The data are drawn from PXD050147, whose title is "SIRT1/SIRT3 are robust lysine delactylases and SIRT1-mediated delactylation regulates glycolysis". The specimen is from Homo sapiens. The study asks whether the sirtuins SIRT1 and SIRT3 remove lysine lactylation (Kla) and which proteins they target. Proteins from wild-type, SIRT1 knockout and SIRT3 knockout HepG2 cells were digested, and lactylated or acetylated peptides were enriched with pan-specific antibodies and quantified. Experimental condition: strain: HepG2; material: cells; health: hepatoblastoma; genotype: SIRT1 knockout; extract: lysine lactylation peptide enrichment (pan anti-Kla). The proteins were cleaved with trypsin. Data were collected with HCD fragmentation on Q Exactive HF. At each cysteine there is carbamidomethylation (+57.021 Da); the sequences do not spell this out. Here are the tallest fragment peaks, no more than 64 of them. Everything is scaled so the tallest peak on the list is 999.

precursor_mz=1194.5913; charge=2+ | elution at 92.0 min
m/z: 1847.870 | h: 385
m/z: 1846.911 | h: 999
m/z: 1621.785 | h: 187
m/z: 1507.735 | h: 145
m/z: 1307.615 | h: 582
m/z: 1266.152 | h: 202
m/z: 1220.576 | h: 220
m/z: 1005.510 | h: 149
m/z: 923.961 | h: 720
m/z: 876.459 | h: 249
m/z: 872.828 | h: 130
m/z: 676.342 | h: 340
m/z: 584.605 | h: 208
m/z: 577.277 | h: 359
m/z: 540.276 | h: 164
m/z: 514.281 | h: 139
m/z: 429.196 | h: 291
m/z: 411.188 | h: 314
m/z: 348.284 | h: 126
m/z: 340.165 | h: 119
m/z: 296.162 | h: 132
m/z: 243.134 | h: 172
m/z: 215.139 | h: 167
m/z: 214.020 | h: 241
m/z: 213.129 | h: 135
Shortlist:
1. ELADLPQNK(+72.02)SSQESIVCELR 90%
Molecular formula: C99H166N28O38S
Calculated monoisotopic mass: 2387.1639 Da
Precursor mass error: +1.8 ppm
Share of listed intensity explained: 75%
Cleavages seen: 11 of 19
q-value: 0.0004
Protein: CDKN2A-interacting protein (CDKN2AIP, Q9NXV6)
Taxon: Homo sapiens
Annotation: {"a2+": 215.139, "b2+": 243.134, "b3-H2O+": 296.162, "b4-H2O+": 411.188, "b4+": 429.196, "PQNK(+72.02) internal": 540.276, "y4+": 577.277, "y5+": 676.342, "y7+": 876.459, "y15++": 923.961, "y8+": 1005.510, "y10+": 1220.576, "y11+": 1307.615, "y12+": 1507.735, "y13+": 1621.785, "y15+": 1846.911}